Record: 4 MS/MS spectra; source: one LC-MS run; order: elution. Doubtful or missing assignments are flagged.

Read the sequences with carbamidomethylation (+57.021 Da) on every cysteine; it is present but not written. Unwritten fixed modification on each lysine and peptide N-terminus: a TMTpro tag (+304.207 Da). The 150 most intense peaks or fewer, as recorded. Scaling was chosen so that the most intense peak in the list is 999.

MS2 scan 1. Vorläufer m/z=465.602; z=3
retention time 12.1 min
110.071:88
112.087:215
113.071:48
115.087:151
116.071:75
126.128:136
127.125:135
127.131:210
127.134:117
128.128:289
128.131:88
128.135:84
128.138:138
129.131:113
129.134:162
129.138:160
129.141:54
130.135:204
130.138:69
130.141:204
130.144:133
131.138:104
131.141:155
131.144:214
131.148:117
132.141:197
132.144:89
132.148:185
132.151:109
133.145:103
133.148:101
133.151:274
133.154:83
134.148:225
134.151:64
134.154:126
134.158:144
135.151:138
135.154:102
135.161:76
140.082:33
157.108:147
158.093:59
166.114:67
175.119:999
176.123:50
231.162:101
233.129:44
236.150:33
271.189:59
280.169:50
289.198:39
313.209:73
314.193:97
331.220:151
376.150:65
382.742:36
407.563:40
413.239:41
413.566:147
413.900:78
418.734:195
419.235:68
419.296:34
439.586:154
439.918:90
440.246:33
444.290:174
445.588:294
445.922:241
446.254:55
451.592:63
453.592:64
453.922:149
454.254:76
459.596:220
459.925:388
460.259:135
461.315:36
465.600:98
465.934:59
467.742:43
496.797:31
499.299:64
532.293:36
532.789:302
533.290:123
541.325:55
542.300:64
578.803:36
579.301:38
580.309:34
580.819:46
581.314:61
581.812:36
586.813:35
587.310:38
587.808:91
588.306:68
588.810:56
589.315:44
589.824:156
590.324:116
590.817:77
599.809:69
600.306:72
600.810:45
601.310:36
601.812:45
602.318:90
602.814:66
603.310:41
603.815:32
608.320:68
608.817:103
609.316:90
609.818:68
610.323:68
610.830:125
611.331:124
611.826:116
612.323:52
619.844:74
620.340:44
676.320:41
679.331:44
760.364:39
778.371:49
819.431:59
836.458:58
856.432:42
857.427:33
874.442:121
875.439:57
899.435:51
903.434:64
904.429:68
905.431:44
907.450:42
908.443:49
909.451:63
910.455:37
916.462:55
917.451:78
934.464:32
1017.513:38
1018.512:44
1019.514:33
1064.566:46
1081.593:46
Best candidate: RPYDLDRR (moderate)
Assignments: 112.087 [imm. R-NH3]; 126.128 [reporter ion]; 127.125 [reporter ion]; 127.131 [reporter ion]; 127.134 [reporter ion]; 128.128 [reporter ion]; 128.131 [reporter ion]; 128.135 [reporter ion]; 128.138 [reporter ion]; 129.131 [reporter ion]; 129.134 [reporter ion]; 129.138 [reporter ion]; 129.141 [reporter ion]; 130.135 [reporter ion]; 130.138 [reporter ion]; 130.141 [reporter ion]; 130.144 [reporter ion]; 131.138 [reporter ion]; 131.141 [reporter ion]; 131.144 [reporter ion]; 131.148 [reporter ion]; 132.141 [reporter ion]; 132.144 [reporter ion]; 132.148 [reporter ion]; 132.151 [reporter ion]; 133.145 [reporter ion]; 133.148 [reporter ion]; 133.151 [reporter ion]; 133.154 [reporter ion]; 134.148 [reporter ion]; 134.151 [reporter ion]; 134.154 [reporter ion]; 134.158 [reporter ion]; 135.151 [reporter ion]; 135.154 [reporter ion]; 135.161 [reporter ion]; 157.108 [y1-H2O+]; 158.093 [y1-NH3+]; 166.114 [y2++]; 175.119 [y1+]; 176.123 [y1+ iso1]; 231.162 [b1++]; 280.169 [y4++]; 313.209 [y2-H2O+]; 314.193 [y2-NH3+]; 331.220 [y2+]; 376.150 [int PYD]; 418.734 [b4++]; 419.235 [b4++ iso1]; 459.596 [precursor-H2O+++]; 459.925 [precursor-NH3+++]; 460.259 [precursor-NH3+++ iso1]; 461.315 [b1+]; 465.600 [precursor+++]; 465.934 [precursor+++ iso1]; 467.742 [y7++]; 532.789 [b6++]; 533.290 [b6++ iso1]; 541.325 [y4-H2O+]; 542.300 [y4-NH3+]; 602.318 [b7-NH3++]; 760.364 [int PYDLDR]; 819.431 [b4-NH3+]; 836.458 [b4+]; 916.462 [y7-H2O+]; 917.451 [y7-NH3+]; 934.464 [y7+]; 1064.566 [b6+]

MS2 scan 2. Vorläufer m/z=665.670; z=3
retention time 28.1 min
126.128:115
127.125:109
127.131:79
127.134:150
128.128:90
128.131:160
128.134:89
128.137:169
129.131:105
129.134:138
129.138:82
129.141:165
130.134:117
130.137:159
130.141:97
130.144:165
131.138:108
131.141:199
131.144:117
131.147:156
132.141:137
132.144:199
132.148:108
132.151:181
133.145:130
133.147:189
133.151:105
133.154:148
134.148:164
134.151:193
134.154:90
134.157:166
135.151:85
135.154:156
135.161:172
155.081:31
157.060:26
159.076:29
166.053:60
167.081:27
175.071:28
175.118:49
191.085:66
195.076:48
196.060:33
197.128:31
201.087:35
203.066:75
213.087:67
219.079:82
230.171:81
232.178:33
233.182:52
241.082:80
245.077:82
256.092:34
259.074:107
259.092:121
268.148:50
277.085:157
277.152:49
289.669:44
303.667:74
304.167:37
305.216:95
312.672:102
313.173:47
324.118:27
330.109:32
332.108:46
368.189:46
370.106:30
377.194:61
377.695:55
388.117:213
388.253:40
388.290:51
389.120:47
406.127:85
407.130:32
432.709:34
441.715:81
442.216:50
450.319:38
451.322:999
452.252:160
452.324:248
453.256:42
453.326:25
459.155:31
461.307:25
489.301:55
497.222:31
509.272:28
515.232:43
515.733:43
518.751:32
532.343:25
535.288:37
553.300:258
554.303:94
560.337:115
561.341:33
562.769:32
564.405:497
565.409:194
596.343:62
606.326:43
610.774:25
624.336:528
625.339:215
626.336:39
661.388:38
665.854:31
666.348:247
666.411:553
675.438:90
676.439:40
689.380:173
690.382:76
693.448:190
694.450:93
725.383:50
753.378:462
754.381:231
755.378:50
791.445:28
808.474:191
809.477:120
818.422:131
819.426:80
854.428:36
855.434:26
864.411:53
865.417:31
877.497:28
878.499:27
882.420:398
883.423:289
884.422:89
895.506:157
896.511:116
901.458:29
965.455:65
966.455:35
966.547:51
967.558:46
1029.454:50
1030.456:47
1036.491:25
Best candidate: M(+15.99)TAEEM(+15.99)ASDELK (very high)
Mods: oxidation on M1 and oxidation on M6 | Source protein: Transcription elongation factor A protein 1 (TCEA1, P23193)
Assignments: 126.128 [reporter ion]; 127.125 [reporter ion]; 127.131 [reporter ion]; 127.134 [reporter ion]; 128.128 [reporter ion]; 128.131 [reporter ion]; 128.134 [reporter ion]; 128.137 [reporter ion]; 129.131 [reporter ion]; 129.134 [reporter ion]; 129.138 [reporter ion]; 129.141 [reporter ion]; 130.134 [reporter ion]; 130.137 [reporter ion]; 130.141 [reporter ion]; 130.144 [reporter ion]; 131.138 [reporter ion]; 131.141 [reporter ion]; 131.144 [reporter ion]; 131.147 [reporter ion]; 132.141 [reporter ion]; 132.144 [reporter ion]; 132.148 [reporter ion]; 132.151 [reporter ion]; 133.145 [reporter ion]; 133.147 [reporter ion]; 133.151 [reporter ion]; 133.154 [reporter ion]; 134.148 [reporter ion]; 134.151 [reporter ion]; 134.154 [reporter ion]; 134.157 [reporter ion]; 135.151 [reporter ion]; 135.154 [reporter ion]; 135.161 [reporter ion]; 159.076 [int AS]; 175.071 [int SD-CO]; 191.085 [int M(+15.99)A-CO]; 201.087 [int AE]; 203.066 [int SD]; 219.079 [int M(+15.99)A]; 241.082 [int EE-H2O]; 245.077 [int DE]; 259.074 [int EM(+15.99)-H2O]; 259.092 [int EE]; 277.085 [int EM(+15.99)]; 305.216 [tag ion]; 332.108 [int SDE]; 388.117 [int EEM(+15.99)-H2O]; 389.120 [int EEM(+15.99)-H2O iso1]; 406.127 [int EEM(+15.99)]; 407.130 [int EEM(+15.99) iso1]; 451.322 [y1+]; 452.252 [b1+]; 452.324 [y1+ iso1]; 453.256 [b1+ iso1]; 453.326 [y1+ iso2]; 489.301 [b2-CH4SO+]; 535.288 [b2-H2O+]; 553.300 [b2+]; 554.303 [b2+ iso1]; 560.337 [b3-CH4SO+]; 561.341 [b3-CH4SO+ iso1]; 564.405 [y2+]; 565.409 [y2+ iso1]; 596.343 [a3+]; 606.326 [b3-H2O+]; 624.336 [b3+]; 625.339 [b3+ iso1]; 675.438 [y3-H2O+]; 676.439 [y3-H2O+ iso1]; 689.380 [b4-CH4SO+]; 690.382 [b4-CH4SO+ iso1]; 693.448 [y3+]; 694.450 [y3+ iso1]; 725.383 [a4+]; 753.378 [b4+]; 754.381 [b4+ iso1]; 755.378 [b4+ iso2]; 791.445 [y4-NH3+]; 808.474 [y4+]; 809.477 [y4+ iso1]; 818.422 [b5-CH4SO+]; 819.426 [b5-CH4SO+ iso1]; 854.428 [a5+]; 855.434 [a5+ iso1]; 864.411 [b5-H2O+]; 865.417 [b5-H2O+ iso1]; 877.497 [y5-H2O+]; 878.499 [y5-H2O+ iso1]; 882.420 [b5+]; 883.423 [b5+ iso1]; 884.422 [b5+ iso2]; 895.506 [y5+]; 896.511 [y5+ iso1]; 965.455 [b6-CH4SO+]; 966.455 [b6-CH4SO+ iso1]; 966.547 [y6+]; 967.558 [y6+ iso1]; 1029.454 [b6+]; 1030.456 [b6+ iso1]; 1036.491 [b7-CH4SO+]

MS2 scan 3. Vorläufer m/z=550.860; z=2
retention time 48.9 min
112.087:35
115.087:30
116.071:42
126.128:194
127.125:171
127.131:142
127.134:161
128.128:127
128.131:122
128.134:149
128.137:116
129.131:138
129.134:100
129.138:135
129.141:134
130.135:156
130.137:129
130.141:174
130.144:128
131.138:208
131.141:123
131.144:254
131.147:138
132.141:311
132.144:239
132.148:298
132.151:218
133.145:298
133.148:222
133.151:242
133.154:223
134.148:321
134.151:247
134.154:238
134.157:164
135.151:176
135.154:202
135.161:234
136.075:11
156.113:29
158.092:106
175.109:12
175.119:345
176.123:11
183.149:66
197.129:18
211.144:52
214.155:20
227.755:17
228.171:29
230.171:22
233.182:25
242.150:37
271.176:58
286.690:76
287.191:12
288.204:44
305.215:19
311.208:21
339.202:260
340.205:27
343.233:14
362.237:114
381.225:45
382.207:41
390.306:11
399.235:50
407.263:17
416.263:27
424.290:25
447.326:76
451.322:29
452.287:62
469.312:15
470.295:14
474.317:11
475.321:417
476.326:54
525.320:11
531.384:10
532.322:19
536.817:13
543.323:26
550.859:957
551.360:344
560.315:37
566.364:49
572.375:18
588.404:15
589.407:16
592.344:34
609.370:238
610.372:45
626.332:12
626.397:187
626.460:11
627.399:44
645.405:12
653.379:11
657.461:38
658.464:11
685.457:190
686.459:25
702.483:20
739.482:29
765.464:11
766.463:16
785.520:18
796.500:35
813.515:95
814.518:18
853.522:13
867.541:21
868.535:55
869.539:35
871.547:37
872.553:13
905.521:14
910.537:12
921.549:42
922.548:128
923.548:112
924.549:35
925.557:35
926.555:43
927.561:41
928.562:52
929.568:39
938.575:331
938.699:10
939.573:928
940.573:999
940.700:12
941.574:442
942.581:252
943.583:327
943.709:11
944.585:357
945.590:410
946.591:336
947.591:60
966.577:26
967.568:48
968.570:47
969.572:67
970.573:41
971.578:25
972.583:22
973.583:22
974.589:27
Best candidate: GIPLQLR (very high)
Mods: only the fixed ones | Source protein: USP6 N-terminal-like protein (USP6NL, Q92738)
Assignments: 112.087 [imm. R-NH3]; 126.128 [reporter ion]; 127.125 [reporter ion]; 127.131 [reporter ion]; 127.134 [reporter ion]; 128.128 [reporter ion]; 128.131 [reporter ion]; 128.134 [reporter ion]; 128.137 [reporter ion]; 129.131 [reporter ion]; 129.134 [reporter ion]; 129.138 [reporter ion]; 129.141 [reporter ion]; 130.135 [reporter ion]; 130.137 [reporter ion]; 130.141 [reporter ion]; 130.144 [reporter ion]; 131.138 [reporter ion]; 131.141 [reporter ion]; 131.144 [reporter ion]; 131.147 [reporter ion]; 132.141 [reporter ion]; 132.144 [reporter ion]; 132.148 [reporter ion]; 132.151 [reporter ion]; 133.145 [reporter ion]; 133.148 [reporter ion]; 133.151 [reporter ion]; 133.154 [reporter ion]; 134.148 [reporter ion]; 134.151 [reporter ion]; 134.154 [reporter ion]; 134.157 [reporter ion]; 135.151 [reporter ion]; 135.154 [reporter ion]; 135.161 [reporter ion]; 158.092 [y1-NH3+]; 175.119 [y1+]; 176.123 [y1+ iso1]; 271.176 [y2-NH3+]; 288.204 [y2+]; 305.215 [tag ion]; 339.202 [int PLQ]; 340.205 [int PLQ iso1]; 362.237 [b1+]; 399.235 [y3-NH3+]; 416.263 [y3+]; 447.326 [a2+]; 452.287 [int IPLQ]; 475.321 [b2+]; 476.326 [b2+ iso1]; 550.859 [precursor++]; 551.360 [precursor++ iso1]; 572.375 [b3+]; 609.370 [y5-NH3+]; 610.372 [y5-NH3+ iso1]; 626.397 [y5+]; 627.399 [y5+ iso1]; 657.461 [a4+]; 658.464 [a4+ iso1]; 685.457 [b4+]; 686.459 [b4+ iso1]; 739.482 [y6+]; 785.520 [a5+]; 796.500 [b5-NH3+]; 813.515 [b5+]; 814.518 [b5+ iso1]

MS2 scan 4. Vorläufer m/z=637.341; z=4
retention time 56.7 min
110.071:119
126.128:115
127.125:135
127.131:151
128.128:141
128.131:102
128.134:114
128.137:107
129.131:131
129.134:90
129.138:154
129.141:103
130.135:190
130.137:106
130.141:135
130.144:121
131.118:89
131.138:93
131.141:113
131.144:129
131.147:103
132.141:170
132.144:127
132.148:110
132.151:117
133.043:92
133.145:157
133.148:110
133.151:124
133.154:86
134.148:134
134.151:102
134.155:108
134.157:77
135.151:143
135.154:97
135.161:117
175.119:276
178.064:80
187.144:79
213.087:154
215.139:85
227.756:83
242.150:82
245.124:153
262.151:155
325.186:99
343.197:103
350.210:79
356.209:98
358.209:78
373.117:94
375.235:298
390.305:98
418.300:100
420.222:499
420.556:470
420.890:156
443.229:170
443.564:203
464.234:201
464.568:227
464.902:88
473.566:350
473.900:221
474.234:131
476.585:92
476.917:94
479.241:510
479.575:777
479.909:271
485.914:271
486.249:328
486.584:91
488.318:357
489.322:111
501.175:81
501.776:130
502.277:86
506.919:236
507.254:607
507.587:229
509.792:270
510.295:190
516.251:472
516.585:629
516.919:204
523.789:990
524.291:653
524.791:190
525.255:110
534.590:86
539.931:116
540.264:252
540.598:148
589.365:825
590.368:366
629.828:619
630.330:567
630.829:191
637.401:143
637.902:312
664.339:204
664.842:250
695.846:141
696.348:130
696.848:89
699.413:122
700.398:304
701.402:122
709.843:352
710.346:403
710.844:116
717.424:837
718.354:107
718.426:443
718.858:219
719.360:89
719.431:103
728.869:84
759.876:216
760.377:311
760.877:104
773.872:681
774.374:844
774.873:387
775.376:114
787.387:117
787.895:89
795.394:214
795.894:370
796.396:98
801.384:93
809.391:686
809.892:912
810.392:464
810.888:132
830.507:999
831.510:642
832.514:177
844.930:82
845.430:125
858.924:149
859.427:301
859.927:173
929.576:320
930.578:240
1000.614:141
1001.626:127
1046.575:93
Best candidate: SYRPTHPDCQAVLQTLLSR (very high)
Mods: only the fixed ones | Source protein: Trinucleotide repeat-containing gene 6B protein (TNRC6B, Q9UPQ9)
Assignments: 110.071 [imm. H]; 126.128 [reporter ion]; 127.125 [reporter ion]; 127.131 [reporter ion]; 128.128 [reporter ion]; 128.131 [reporter ion]; 128.134 [reporter ion]; 128.137 [reporter ion]; 129.131 [reporter ion]; 129.134 [reporter ion]; 129.138 [reporter ion]; 129.141 [reporter ion]; 130.135 [reporter ion]; 130.137 [reporter ion]; 130.141 [reporter ion]; 130.144 [reporter ion]; 131.138 [reporter ion]; 131.141 [reporter ion]; 131.144 [reporter ion]; 131.147 [reporter ion]; 132.141 [reporter ion]; 132.144 [reporter ion]; 132.148 [reporter ion]; 132.151 [reporter ion]; 133.043 [imm. C(cam)]; 133.145 [reporter ion]; 133.148 [reporter ion]; 133.151 [reporter ion]; 133.154 [reporter ion]; 134.148 [reporter ion]; 134.151 [reporter ion]; 134.155 [reporter ion]; 134.157 [reporter ion]; 135.151 [reporter ion]; 135.154 [reporter ion]; 135.161 [reporter ion]; 175.119 [y1+]; 187.144 [int TL-CO]; 213.087 [int PD]; 215.139 [int TL]; 242.150 [int LQ]; 245.124 [y2-NH3+]; 262.151 [y2+]; 325.186 [int LQT-H2O]; 343.197 [int LQT]; 350.210 [y6-H2O++]; 356.209 [b3++]; 358.209 [y3-NH3+]; 373.117 [int PDC]; 375.235 [y3+]; 420.222 [b8+++]; 420.556 [b8+++ iso1]; 420.890 [b8+++ iso2]; 473.566 [b9+++]; 473.900 [b9+++ iso1]; 474.234 [b9+++ iso2]; 488.318 [y4+]; 489.322 [y4+ iso1]; 501.175 [int PDCQ]; 516.251 [b10+++]; 516.585 [b10+++ iso1]; 516.919 [b10+++ iso2]; 523.789 [b6++]; 524.291 [b6++ iso1]; 524.791 [b6++ iso2]; 539.931 [b11+++]; 589.365 [y5+]; 590.368 [y5+ iso1]; 629.828 [b8++]; 630.330 [b8++ iso1]; 630.829 [b8++ iso2]; 699.413 [y6-H2O+]; 700.398 [y6-NH3+]; 701.402 [y6-NH3+ iso1]; 709.843 [b9++]; 710.346 [b9++ iso1]; 710.844 [b9++ iso2]; 717.424 [y6+]; 718.426 [y6+ iso1]; 719.431 [y6+ iso2]; 773.872 [b10++]; 774.374 [b10++ iso1]; 774.873 [b10++ iso2]; 775.376 [b10++ iso3]; 809.391 [b11++]; 809.892 [b11++ iso1]; 810.392 [b11++ iso2]; 810.888 [b11++ iso3]; 830.507 [y7+]; 831.510 [y7+ iso1]; 832.514 [y7+ iso2]; 858.924 [b12++]; 859.427 [b12++ iso1]; 859.927 [b12++ iso2]; 929.576 [y8+]; 930.578 [y8+ iso1]; 1000.614 [y9+]; 1001.626 [y9+ iso1]; 1046.575 [b6+]

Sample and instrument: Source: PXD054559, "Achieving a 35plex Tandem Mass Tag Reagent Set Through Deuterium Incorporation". Source species: Homo sapiens. The peptides come from proteins digested with trypsin. Acquired with HCD fragmentation.